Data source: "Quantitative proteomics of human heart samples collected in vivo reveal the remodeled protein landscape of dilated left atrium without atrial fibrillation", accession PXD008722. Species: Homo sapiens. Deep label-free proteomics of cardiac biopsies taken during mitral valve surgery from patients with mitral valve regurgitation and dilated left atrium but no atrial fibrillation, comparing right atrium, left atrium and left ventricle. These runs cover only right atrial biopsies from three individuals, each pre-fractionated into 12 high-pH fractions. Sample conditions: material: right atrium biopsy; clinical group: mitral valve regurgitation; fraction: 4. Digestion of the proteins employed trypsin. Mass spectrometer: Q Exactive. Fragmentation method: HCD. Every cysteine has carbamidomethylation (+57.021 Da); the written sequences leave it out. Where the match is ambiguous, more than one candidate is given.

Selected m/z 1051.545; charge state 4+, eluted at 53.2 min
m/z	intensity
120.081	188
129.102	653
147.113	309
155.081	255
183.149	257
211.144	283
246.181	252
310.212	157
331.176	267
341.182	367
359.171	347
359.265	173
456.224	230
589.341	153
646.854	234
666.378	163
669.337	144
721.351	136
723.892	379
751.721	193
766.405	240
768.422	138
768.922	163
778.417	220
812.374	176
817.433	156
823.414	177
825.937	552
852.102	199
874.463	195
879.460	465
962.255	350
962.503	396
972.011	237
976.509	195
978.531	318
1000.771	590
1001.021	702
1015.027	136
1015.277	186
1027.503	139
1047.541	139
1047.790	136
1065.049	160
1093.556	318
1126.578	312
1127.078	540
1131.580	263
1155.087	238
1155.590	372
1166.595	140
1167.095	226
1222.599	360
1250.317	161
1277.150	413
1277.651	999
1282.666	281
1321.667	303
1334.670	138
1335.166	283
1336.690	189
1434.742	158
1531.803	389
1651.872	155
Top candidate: FGPGPPCVSKPLVAKDPFGPPDAPDKPIVEDVTSNSMLVK, very strong, 99%
Chemical formula: C190H300N46O57S2
Bond coverage: 22 of 39
Taxon: Homo sapiens
Precursor neutral mass: 4202.151 Da
Assignments:
147.113 y1
246.181 y2
359.265 y3
778.417 y7
879.460 y8
978.531 y9
1093.556 y10
1222.599 y11
1321.667 y12
1434.742 y13
1531.803 y14
766.405 y14^2
972.011 y18^2
1126.578 y21^2
1155.087 y22^2
1277.150 y24^2
1334.670 y25^2
359.171 b4
456.224 b5
812.374 b8
1027.503 b10
768.422 b15^2
825.937 b16^2
874.463 b17^2
976.509 b19^2
1166.595 b23^2
129.102 y1-H2O
1065.049 b21-NH3^2
331.176 a4
155.081 internal GP
183.149 internal PL-CO
211.144 internal PL
310.212 internal PLV
341.182 internal KDP
669.337 internal PPCVSK
120.081 imm. F
768.922 b15^2 iso1
1127.078 y21^2 iso1
1155.590 y22^2 iso1
1167.095 b23^2 iso1
1277.651 y24^2 iso1
1335.166 y25^2 iso1